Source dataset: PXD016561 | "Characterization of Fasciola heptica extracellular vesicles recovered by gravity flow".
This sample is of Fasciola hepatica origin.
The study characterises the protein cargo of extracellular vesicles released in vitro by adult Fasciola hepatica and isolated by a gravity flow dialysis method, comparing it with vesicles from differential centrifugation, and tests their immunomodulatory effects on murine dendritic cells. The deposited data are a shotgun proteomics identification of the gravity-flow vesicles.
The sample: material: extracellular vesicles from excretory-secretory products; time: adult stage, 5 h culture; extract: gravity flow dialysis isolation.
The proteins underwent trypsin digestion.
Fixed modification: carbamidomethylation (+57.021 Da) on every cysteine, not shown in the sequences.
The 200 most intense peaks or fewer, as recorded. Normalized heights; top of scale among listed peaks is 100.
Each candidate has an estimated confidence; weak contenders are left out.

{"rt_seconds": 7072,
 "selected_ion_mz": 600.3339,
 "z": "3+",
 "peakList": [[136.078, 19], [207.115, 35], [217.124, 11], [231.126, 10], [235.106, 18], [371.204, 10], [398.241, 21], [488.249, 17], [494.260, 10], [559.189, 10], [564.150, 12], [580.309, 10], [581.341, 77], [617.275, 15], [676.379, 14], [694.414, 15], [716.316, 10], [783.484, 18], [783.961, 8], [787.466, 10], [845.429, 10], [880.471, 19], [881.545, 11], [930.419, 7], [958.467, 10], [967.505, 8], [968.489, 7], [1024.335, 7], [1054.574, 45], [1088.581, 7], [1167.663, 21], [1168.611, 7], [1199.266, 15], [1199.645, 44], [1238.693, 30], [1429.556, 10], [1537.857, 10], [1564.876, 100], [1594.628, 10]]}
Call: AYGGVIALSSWLPLHSK (confidence 99%)
Formula: C85H131N21O22; Precursor mass error: +1.2 ppm; Bond coverage: 8 of 16; Protein match: palmitoyl-protein hydrolase (D915_002248, A0A4E0RJZ7); Species: Fasciola hepatica
Peak assignments: 371.204 = y3+ | 581.341 = y5+ | 694.414 = y6+ | 1054.574 = y9+ | 1167.663 = y10+ | 1238.693 = y11+ | 676.379 = y12++ | 1564.876 = y15+ | 235.106 = b2+ | 207.115 = a2+ | 136.078 = Y immonium